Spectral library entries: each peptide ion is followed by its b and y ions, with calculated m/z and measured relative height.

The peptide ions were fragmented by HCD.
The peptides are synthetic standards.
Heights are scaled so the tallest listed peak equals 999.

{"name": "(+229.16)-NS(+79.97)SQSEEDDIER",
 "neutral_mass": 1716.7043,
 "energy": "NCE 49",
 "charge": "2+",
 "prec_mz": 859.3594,
 "peaks": [[175.119, 999, "y_1"], [304.162, 120, "y_2"], [344.213, 330, "b_1"], [417.246, 490, "y_3"], [532.273, 230, "y_4"], [647.299, 50, "y_5"], [726.302, 20, "b_4"], [776.342, 40, "y_6"]]}

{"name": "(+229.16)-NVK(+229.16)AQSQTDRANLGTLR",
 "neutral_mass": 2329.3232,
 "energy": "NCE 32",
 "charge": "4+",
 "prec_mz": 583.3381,
 "peaks": [[175.119, 889, "y_1"], [280.182, 10, "y_5 2+"], [288.203, 50, "y_2"], [344.213, 140, "b_1"], [389.251, 40, "y_3"], [400.773, 290, "b_3 2+"], [436.292, 230, "b_4 2+"], [443.282, 70, "b_2"], [446.272, 280, "y_4"], [450.772, 999, "y_8 2+"], [500.321, 420, "b_5 2+"], [508.286, 50, "y_9 2+"], [529.639, 310, "b_10 3+"], [543.837, 130, "b_6 2+"], [553.318, 40, "b_11 3+"], [558.810, 30, "y_10 2+"], [559.356, 90, "y_5"], [591.332, 90, "b_12 3+"], [607.867, 90, "b_7 2+"], [622.839, 10, "y_11 2+"], [629.027, 30, "b_13 3+"], [630.024, 50, "y_15 3+"], [648.034, 100, "b_14 3+"], [663.046, 50, "y_16 3+"], [673.399, 60, "y_6"], [681.716, 200, "b_15 3+"], [715.904, 180, "b_9 2+"], [719.411, 140, "b_16 3+"], [730.384, 20, "y_13 2+"], [744.436, 60, "y_7"], [765.903, 30, "y_14 2+"]]}

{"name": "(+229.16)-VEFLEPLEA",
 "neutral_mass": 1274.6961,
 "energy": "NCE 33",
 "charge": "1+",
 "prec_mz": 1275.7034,
 "peaks": [[329.239, 180, "b_1"], [332.182, 10, "y_3"], [429.234, 90, "y_4"], [458.281, 400, "b_2"], [605.350, 519, "b_3"], [718.434, 559, "b_4"], [847.476, 999, "b_5"], [944.529, 70, "b_6"], [1057.613, 60, "b_7"], [1186.656, 70, "b_8"]]}

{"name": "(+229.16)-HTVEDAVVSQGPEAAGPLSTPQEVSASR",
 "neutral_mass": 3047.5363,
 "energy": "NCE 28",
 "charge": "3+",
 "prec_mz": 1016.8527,
 "peaks": [[175.119, 40, "y_1"], [262.151, 70, "y_2"], [333.188, 80, "y_3"], [406.211, 80, "b_5 2+"], [420.220, 370, "y_4"], [437.225, 50, "y_8 2+"], [441.730, 450, "b_6 2+"], [491.264, 420, "b_7 2+"], [519.289, 120, "y_5"], [540.798, 230, "b_8 2+"], [567.345, 90, "b_3"], [584.314, 90, "b_9 2+"], [636.333, 220, "y_12 2+"], [648.331, 110, "y_6"], [664.844, 200, "y_13 2+"], [676.854, 380, "b_11 2+"], [696.388, 50, "b_4"], [776.390, 40, "y_7"], [789.902, 420, "b_13 2+"], [811.415, 230, "b_5"], [825.420, 400, "b_14 2+"], [848.929, 200, "y_17 2+"], [860.939, 210, "b_15 2+"], [873.442, 999, "y_8"], [877.439, 150, "y_18 2+"], [882.452, 280, "b_6"], [889.450, 190, "b_16 2+"], [941.469, 50, "y_19 2+"], [974.490, 390, "y_9"], [981.520, 659, "b_7"], [984.985, 110, "y_20 2+"], [994.518, 70, "b_18 2+"], [1038.034, 50, "b_19 2+"], [1061.522, 390, "y_10"], [1080.589, 939, "b_8"], [1167.621, 210, "b_9"], [1174.606, 80, "y_11"], [1271.659, 709, "y_12"], [1295.679, 260, "b_10"], [1328.680, 969, "y_13"], [1352.701, 310, "b_11"], [1399.718, 559, "y_14"], [1470.755, 110, "y_15"], [1578.796, 40, "b_13"], [1696.850, 70, "y_17"], [1720.870, 90, "b_15"], [1777.892, 60, "b_16"]]}

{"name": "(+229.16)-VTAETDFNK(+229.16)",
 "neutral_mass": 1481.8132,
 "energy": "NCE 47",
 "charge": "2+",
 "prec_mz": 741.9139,
 "peaks": [[329.239, 999, "b_1"], [376.276, 420, "y_1"], [430.286, 679, "b_2"], [490.319, 240, "y_2"], [501.323, 370, "b_3"], [630.366, 300, "b_4"], [637.387, 240, "y_3"], [731.414, 60, "b_5"], [752.414, 70, "y_4"], [846.441, 280, "b_6"], [853.462, 50, "y_5"]]}

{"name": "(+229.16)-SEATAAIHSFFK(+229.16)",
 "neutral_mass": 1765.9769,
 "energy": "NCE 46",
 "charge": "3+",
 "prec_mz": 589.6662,
 "peaks": [[317.202, 90, "b_1"], [376.276, 370, "y_1"], [446.245, 260, "b_2"], [505.777, 10, "b_8 2+"], [517.282, 280, "b_3"], [523.344, 300, "y_2"], [618.330, 649, "b_4"], [661.377, 180, "y_10 2+"], [670.413, 200, "y_3"], [689.367, 999, "b_5"], [757.445, 300, "y_4"], [760.404, 819, "b_6"], [873.488, 120, "b_7"], [894.503, 40, "y_5"]]}

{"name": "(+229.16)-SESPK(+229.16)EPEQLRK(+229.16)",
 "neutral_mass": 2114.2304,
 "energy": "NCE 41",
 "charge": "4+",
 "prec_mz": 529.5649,
 "peaks": [[317.202, 120, "b_1"], [323.234, 40, "y_3 2+"], [376.276, 420, "y_1"], [387.263, 410, "y_4 2+"], [446.245, 320, "b_2"], [494.297, 549, "b_5 2+"], [500.311, 999, "y_6 2+"], [528.328, 150, "y_9 3+"], [533.277, 330, "b_3"], [557.338, 200, "y_10 3+"], [558.819, 899, "b_6 2+"], [564.832, 60, "y_7 2+"], [580.661, 40, "b_11 3+"], [671.866, 400, "b_8 2+"], [735.896, 170, "b_9 2+"], [792.438, 80, "b_10 2+"], [999.615, 140, "y_6"]]}

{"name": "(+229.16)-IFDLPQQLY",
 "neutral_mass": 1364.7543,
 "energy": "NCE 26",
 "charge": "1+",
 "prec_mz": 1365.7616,
 "peaks": [[343.254, 70, "b_1"], [423.224, 10, "y_3"], [490.323, 80, "b_2"], [605.350, 659, "b_3"], [648.335, 190, "y_5"], [718.434, 999, "b_4"], [761.419, 70, "y_6"], [815.486, 60, "b_5"], [943.545, 170, "b_6"], [1023.515, 30, "y_8"], [1071.604, 380, "b_7"], [1184.688, 509, "b_8"]]}

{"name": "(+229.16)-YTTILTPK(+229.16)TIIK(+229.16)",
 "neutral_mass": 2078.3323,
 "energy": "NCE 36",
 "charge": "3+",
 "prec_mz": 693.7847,
 "peaks": [[376.276, 360, "y_1"], [393.234, 310, "b_1"], [489.360, 240, "y_2"], [494.281, 170, "b_2"], [530.878, 10, "y_5 2+"], [579.405, 999, "y_6 2+"], [595.329, 330, "b_3"], [602.444, 160, "y_3"], [629.929, 380, "y_7 2+"], [686.471, 240, "y_8 2+"], [688.931, 200, "b_8 2+"], [703.492, 230, "y_4"], [708.413, 430, "b_4"], [739.455, 170, "b_9 2+"], [743.013, 130, "y_9 2+"], [793.536, 160, "y_10 2+"], [795.997, 200, "b_10 2+"], [821.497, 440, "b_5"], [844.060, 290, "y_11 2+"], [852.539, 160, "b_11 2+"], [922.545, 370, "b_6"], [1060.749, 50, "y_5"], [1157.802, 390, "y_6"], [1258.850, 130, "y_7"], [1371.934, 70, "y_8"], [1485.018, 20, "y_9"]]}